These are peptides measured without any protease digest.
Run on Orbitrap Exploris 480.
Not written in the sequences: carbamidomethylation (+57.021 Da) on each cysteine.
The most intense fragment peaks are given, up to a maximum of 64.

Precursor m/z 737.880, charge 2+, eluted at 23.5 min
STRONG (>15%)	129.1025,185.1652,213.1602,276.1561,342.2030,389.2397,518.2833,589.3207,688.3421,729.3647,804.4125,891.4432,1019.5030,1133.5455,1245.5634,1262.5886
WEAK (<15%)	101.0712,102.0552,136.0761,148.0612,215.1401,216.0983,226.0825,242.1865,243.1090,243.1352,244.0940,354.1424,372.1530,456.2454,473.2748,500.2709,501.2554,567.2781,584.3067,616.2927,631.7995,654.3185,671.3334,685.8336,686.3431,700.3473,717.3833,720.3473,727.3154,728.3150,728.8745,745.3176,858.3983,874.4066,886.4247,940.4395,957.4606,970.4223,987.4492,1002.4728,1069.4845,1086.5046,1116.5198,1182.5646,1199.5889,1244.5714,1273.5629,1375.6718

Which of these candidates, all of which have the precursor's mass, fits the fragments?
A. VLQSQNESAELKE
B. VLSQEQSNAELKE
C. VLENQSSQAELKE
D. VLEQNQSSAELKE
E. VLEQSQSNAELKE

(C)

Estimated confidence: high
What each peak is:
* 101.0712 = imm(Q)
* 102.0552 = imm(E)
* 148.0612 = y1
* 185.1652 = a2
* 213.1602 = b2
* 215.1401 = internal LE-CO
* 216.0983 = internal QS
* 226.0825 = internal EN-H2O
* 242.1865 = internal LK
* 243.1090 = internal NQ
* 243.1352 = internal LE
* 244.0940 = internal EN
* 276.1561 = y2
* 342.2030 = b3
* 354.1424 = internal ENQ-H2O
* 372.1530 = internal ENQ
* 389.2397 = y3
* 456.2454 = b4
* 500.2709 = y4-H2O
* 501.2554 = y4-NH3
* 518.2833 = y4
* 567.2781 = y10^2
* 584.3067 = b5
* 589.3207 = y5
* 631.7995 = y11^2
* 671.3334 = b6
* 688.3421 = y12^2
* 700.3473 = y6-NH3
* 717.3833 = y6
* 728.8745 = precursor-H2O^2
* 729.3647 = precursor-NH3^2
* 804.4125 = y7
* 886.4247 = b8
* 891.4432 = y8
* 940.4395 = b9-NH3
* 957.4606 = b9
* 1002.4728 = y9-NH3
* 1019.5030 = y9
* 1069.4845 = b10-NH3
* 1086.5046 = b10
* 1116.5198 = y10-NH3
* 1133.5455 = y10
* 1182.5646 = b11-NH3
* 1199.5889 = b11
* 1244.5714 = y11-H2O
* 1245.5634 = y11-NH3
* 1262.5886 = y11
* 1375.6718 = y12